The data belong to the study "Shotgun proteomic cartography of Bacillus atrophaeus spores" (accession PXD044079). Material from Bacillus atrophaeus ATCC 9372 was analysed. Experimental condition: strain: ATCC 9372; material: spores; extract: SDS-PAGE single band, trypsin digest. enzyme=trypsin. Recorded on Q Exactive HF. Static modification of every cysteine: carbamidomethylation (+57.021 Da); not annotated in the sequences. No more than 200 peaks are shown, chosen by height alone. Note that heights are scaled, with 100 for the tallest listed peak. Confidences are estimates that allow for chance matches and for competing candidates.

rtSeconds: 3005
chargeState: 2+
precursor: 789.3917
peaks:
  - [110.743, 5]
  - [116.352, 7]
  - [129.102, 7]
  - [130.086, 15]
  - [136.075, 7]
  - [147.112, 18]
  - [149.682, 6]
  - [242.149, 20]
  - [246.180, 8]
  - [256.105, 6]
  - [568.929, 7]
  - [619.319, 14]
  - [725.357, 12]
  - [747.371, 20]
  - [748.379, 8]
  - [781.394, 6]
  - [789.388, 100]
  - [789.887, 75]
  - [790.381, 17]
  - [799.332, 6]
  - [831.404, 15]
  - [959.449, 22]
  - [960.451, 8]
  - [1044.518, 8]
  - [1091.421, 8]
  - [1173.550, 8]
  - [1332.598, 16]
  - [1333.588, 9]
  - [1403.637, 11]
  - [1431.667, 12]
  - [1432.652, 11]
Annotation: 129.102 (y1-H2O); 130.086 (y1-NH3); 136.075 (immonium Y); 147.112 (y1); 242.149 (b3); 246.180 (y2); 619.319 (y6); 725.357 (y13(2+)); 747.371 (b7); 748.379 (b7+i); 789.388 (precursor(2+)); 789.887 (precursor(2+)+i); 831.404 (y8); 959.449 (b9); 960.451 (b9+i); 1044.518 (y10); 1173.550 (y11); 1332.598 (b13); 1431.667 (b14)
Peptide call: GAIYEGRPN(deam)GMNAVK
Confidence in the match: 99%
Mods: deamidation on N9
Elemental formula: C67H108N20O22S
Monoisotopic mass: 1576.7668 Da
Backbone bonds with an ion: 8 of 14
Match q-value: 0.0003
From protein: NADP-dependent malic enzyme (Conversion of malate into pyruvate) (BATR1942_12395, A0ABN3ZC88)
Species: Bacillus atrophaeus
Precursor neutral mass: 1576.769 Da
Order taken from the database: G1-A2, G6-R7, P8-N9, G10-A13